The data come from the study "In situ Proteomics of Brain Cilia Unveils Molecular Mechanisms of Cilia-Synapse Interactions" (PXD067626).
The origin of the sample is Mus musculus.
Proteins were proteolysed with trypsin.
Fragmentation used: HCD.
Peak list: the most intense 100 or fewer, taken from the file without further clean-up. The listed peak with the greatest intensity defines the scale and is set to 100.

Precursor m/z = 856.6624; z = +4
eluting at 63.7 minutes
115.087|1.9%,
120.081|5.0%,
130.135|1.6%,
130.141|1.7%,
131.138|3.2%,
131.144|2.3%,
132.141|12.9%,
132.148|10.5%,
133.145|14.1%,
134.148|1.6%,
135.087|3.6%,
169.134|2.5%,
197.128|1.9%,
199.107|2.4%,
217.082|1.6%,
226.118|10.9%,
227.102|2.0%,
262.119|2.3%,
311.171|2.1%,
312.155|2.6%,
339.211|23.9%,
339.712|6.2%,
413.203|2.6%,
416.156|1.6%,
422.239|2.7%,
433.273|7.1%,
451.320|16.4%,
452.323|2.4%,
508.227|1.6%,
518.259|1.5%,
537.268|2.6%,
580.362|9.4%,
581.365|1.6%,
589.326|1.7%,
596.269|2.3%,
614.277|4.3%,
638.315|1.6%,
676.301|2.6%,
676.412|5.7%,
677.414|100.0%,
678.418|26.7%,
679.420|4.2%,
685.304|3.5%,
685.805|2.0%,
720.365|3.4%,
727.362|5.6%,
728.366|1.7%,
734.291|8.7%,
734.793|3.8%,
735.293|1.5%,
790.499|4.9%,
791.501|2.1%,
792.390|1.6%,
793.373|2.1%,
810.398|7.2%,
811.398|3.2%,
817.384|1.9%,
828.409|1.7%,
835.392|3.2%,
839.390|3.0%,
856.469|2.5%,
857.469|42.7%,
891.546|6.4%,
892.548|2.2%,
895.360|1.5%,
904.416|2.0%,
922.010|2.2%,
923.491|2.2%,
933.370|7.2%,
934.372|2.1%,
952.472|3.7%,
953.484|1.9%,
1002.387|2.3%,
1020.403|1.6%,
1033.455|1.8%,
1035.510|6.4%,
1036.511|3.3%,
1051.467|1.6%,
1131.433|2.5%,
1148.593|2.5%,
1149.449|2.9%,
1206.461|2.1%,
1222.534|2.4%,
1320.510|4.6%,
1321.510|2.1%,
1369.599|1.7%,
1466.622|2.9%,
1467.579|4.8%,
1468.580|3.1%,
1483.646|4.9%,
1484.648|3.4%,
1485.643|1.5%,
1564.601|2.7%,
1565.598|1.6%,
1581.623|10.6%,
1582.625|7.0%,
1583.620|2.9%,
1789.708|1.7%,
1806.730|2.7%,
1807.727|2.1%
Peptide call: (tmtpro)-QSS(ph)MDSEGNFNPQPVDTSNITIPEK(tmtpro)
Assignment confidence: 90%
Could also be: (tmtpro)-QS(ph)SMDSEGNFNPQPVDTSNITIPEK(tmtpro) (confidence 5%)
The peaks do not settle the modification site.
Mods: a TMTpro tag on the N-terminus, phosphorylation on S3 and a TMTpro tag on K25
Mass error: +0.2 ppm
Intensity explained: 73%
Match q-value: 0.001
From protein: Ryanodine receptor 2 (Ryr2, E9Q401)
Organism: Mus musculus
Residues whose order the peaks leave open: S2-D5, P12-Q13, P14-I20
Assigned peaks for the leading candidate: 451.320: y1; 580.362: y2; 677.414: y3; 339.211: y3++; 790.499: y4; 891.546: y5; 922.010: y14++; 433.273: b1; 933.370: b5; 1020.403: b6; 1149.449: b7; 1206.461: b8; 1320.510: b9; 1467.579: b10; 1581.623: b11; 1806.730: b13; 589.326: b3-H3PO4; 720.365: b4-H3PO4; 835.392: b5-H3PO4; 1002.387: b6-H2O; 1051.467: b7-H3PO4; 1131.433: b7-H2O; 1222.534: b9-H3PO4; 1369.599: b10-H3PO4; 1483.646: b11-H3PO4; 1564.601: b11-NH3; 1789.708: b13-NH3; 169.134: internal PV-CO; 197.128: internal PV; 199.107: internal PE-CO; 217.082: internal SE; 226.118: internal PQ; 227.102: internal PE; 262.119: internal NF; 312.155: internal PVD; 413.203: internal PVDT; 422.239: internal PQPV; 537.268: internal PQPVD; 614.277: internal PVDTSN; 638.315: internal PQPVDT; 120.081: immonium F; 130.135: tag reporter; 130.141: tag reporter; 131.138: tag reporter; 131.144: tag reporter; 132.141: tag reporter; 132.148: tag reporter; 133.145: tag reporter; 134.148: tag reporter; 339.712: y3++ isotope; 452.323: y1 isotope; 581.365: y2 isotope; 678.418: y3 isotope; 679.420: y3 2nd isotope; 791.501: y4 isotope; 892.548: y5 isotope; 934.372: b5 isotope; 1321.510: b9 isotope; 1468.580: b10 isotope; 1484.648: b11-H3PO4 isotope; 1485.643: b11-H3PO4 2nd isotope; 1565.598: b11-NH3 isotope; 1582.625: b11 isotope; 1583.620: b11 2nd isotope; 1807.727: b13 isotope